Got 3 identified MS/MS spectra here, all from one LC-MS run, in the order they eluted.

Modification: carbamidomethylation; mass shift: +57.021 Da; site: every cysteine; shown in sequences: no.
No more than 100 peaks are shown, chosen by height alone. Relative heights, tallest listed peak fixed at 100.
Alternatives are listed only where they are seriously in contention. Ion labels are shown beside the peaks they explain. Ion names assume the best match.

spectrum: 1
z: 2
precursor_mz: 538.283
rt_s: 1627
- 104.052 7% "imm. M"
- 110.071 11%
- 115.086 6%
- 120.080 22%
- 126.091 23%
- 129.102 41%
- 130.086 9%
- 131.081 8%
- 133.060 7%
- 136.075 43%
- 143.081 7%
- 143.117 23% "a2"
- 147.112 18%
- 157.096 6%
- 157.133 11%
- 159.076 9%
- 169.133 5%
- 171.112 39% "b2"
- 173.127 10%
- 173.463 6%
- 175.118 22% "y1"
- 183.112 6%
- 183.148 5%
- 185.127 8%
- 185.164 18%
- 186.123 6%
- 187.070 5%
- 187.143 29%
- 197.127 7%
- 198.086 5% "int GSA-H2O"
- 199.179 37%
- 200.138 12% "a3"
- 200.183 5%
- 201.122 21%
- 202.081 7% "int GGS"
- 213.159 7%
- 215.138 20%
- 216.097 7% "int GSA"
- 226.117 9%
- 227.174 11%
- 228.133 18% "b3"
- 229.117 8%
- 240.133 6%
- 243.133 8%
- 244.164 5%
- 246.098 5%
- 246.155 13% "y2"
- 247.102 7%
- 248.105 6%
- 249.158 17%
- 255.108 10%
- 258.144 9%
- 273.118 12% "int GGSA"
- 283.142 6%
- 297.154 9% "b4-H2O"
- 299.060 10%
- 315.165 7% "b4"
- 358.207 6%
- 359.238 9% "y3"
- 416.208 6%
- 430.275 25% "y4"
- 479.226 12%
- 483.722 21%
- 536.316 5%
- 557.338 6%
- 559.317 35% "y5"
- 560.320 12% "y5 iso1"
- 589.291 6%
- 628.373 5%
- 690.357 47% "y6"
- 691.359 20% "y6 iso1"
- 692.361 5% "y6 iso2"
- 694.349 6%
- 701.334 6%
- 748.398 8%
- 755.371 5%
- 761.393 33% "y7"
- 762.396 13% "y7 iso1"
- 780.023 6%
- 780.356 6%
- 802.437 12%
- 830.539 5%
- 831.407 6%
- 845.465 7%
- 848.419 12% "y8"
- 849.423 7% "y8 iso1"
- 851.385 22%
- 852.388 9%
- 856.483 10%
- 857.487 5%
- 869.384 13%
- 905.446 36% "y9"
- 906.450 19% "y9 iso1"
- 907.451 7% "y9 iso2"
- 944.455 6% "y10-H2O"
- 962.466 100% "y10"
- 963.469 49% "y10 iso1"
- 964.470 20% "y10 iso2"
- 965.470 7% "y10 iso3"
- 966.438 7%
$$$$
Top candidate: IGGSAMEAIAR, probability 99%
Calculated monoisotopic mass: 1074.5492 Da
Backbone bonds with an ion: 10 of 10

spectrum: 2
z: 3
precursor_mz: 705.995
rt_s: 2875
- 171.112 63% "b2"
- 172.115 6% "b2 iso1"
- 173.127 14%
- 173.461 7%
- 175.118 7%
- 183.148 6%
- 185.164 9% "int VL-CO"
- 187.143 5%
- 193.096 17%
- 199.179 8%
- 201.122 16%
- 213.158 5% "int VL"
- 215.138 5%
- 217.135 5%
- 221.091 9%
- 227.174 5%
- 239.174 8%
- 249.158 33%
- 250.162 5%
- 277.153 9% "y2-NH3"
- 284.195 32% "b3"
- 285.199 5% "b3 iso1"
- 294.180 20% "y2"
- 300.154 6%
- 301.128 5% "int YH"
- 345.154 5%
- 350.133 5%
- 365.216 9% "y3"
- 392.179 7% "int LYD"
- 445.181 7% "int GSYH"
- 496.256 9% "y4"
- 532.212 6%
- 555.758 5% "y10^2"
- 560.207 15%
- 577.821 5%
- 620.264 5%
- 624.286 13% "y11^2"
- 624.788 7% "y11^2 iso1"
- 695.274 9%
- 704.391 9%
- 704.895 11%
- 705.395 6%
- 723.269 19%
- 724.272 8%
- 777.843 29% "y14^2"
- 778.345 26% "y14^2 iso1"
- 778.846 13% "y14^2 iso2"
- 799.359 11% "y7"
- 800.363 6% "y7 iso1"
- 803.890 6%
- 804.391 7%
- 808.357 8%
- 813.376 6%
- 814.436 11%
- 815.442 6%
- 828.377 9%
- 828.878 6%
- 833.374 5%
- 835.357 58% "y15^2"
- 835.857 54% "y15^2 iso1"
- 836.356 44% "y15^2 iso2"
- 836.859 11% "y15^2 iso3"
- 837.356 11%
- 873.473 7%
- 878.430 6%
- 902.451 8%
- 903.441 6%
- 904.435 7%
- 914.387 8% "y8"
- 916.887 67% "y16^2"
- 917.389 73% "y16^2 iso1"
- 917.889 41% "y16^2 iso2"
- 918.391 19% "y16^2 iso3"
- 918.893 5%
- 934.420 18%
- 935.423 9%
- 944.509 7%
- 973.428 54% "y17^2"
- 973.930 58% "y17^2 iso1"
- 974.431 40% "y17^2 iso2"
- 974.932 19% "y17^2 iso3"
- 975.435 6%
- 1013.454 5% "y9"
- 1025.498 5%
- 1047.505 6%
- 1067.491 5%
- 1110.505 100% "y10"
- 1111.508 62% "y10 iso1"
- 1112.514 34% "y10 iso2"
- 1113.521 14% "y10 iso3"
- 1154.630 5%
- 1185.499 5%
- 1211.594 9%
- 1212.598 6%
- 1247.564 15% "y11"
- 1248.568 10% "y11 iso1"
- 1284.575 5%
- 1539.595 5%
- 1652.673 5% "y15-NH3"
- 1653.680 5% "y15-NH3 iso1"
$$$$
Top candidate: AVLYDGSYHPVDSSEMAFK, probability 99%
Calculated monoisotopic mass: 2114.9619 Da
Backbone bonds with an ion: 12 of 18

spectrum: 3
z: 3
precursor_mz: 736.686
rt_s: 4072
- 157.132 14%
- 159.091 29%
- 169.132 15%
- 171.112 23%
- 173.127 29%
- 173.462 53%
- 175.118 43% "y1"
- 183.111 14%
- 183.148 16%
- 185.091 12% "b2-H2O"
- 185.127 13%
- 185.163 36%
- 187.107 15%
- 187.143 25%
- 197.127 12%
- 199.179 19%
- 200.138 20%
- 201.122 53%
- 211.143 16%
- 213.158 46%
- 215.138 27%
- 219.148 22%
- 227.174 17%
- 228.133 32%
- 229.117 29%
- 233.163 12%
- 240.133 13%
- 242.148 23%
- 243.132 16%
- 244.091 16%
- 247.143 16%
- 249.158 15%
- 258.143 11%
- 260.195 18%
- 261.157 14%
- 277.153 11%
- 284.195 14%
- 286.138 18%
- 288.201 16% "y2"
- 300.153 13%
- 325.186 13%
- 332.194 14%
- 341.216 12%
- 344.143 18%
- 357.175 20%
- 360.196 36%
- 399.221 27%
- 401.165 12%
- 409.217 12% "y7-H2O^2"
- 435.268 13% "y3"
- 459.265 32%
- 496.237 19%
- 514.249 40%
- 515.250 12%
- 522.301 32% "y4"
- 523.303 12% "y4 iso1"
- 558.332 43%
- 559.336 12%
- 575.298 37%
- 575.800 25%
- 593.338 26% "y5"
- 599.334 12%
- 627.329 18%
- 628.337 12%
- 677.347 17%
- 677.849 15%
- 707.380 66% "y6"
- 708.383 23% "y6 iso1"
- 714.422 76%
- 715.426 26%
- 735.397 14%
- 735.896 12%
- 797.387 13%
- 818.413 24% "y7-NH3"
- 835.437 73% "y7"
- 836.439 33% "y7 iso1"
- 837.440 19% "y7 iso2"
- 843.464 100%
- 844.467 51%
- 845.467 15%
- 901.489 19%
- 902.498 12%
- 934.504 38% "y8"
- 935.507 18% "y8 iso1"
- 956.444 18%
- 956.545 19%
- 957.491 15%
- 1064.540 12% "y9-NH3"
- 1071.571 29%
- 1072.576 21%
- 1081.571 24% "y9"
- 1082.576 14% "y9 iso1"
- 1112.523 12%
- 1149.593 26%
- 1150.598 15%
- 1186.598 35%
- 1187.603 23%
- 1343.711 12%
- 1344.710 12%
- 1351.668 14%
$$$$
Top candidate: TTNELACSSYFVQNASFLR, probability 99%
Calculated monoisotopic mass: 2207.0317 Da
Backbone bonds with an ion: 9 of 18

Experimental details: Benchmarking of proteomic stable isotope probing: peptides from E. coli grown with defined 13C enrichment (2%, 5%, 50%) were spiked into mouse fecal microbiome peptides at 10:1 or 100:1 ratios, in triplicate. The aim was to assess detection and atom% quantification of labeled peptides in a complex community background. Fecal and culture pellets lysed in SDS/DTT with sonication, TCA/acetone precipitation, urea resolubilisation, iodoacetamide alkylation, FASP trypsin digestion, desalting; spike-in mixes analysed by nanoLC-MS/MS (XSelect CSH C18) on Orbitrap Fusion in DDA mode. Experimental condition: organism: mouse gut microbiome with Escherichia coli spike-in; material: feces peptides spiked with E. coli peptides; treatment: 13C-labeled E. coli peptide spike-in; dose: 50 atom% 13C. Proteolytic enzyme: trypsin. Measured on Orbitrap Fusion (HCD).